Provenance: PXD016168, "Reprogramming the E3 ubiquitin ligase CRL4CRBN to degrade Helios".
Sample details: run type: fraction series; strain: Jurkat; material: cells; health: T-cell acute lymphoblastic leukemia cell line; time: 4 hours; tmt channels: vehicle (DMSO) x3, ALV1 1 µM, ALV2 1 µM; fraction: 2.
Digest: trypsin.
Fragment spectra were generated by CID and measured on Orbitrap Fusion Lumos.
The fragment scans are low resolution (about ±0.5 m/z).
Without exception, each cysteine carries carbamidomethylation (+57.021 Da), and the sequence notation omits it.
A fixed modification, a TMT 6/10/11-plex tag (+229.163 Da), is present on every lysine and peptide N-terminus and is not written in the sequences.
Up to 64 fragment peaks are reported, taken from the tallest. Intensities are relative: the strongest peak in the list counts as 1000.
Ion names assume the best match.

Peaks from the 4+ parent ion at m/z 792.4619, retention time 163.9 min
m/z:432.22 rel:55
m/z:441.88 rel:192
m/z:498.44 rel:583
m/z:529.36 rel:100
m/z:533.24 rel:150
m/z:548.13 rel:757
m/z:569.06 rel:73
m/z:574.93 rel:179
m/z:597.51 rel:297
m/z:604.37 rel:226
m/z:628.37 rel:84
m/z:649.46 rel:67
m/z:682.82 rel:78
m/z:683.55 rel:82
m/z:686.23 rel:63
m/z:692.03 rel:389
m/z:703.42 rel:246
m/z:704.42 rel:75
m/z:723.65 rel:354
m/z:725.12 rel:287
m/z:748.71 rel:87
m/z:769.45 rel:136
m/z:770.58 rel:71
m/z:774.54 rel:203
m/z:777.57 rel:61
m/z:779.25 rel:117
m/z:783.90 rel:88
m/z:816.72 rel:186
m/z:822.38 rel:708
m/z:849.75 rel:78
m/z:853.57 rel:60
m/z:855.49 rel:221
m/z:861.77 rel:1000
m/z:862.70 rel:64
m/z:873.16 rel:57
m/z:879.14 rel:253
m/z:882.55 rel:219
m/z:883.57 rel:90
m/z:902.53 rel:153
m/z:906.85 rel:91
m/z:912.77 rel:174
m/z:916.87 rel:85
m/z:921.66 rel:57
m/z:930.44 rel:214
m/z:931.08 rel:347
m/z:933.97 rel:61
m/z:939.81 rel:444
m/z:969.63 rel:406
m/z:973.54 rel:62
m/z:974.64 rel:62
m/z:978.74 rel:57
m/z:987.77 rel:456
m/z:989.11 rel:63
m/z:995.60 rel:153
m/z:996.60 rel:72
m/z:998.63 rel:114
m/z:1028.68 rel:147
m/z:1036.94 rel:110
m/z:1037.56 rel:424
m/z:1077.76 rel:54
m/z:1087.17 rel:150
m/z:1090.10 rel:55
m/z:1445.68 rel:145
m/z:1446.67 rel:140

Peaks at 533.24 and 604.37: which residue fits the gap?
Delta = 71.13; match: alanine (A) (residue mass 71.04).

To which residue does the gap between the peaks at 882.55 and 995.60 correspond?
The peaks are 113.05 apart, matching leucine or isoleucine (L/I) with residue mass 113.08.

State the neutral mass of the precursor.
By the relation M = (m/z − 1.00728) × 4, M is 3165.818 Da.

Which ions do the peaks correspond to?
861.77 = b12++, 498.44 = b7++, 987.77 = y18++, 1037.56 = y19++, 692.03 = y19+++, 723.65 = y15++, 597.51 = b9++, 725.12 = y20+++, 703.42 = y7, 604.37 = y6, 882.55 = b6, 930.44 = y17++, 774.54 = y8, 441.88 = b6++, 902.53 = y9, 995.60 = b7, 533.24 = y5, 1445.68 = y15, 1446.67 = y15 13C, 769.45 = b5, 883.57 = b6 13C, 628.37 = a4, 704.42 = y7 13C, 996.60 = b7 13C, 770.58 = b5 13C, 921.66 = y17-H2O++, 432.22 = y4

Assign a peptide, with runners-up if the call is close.
1. VETPLLLVVNGKPQGSSSQAVATVASR [99%]

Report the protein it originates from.
Tetratricopeptide repeat protein 5 (TTC5, Q8N0Z6), residues 410 to 436.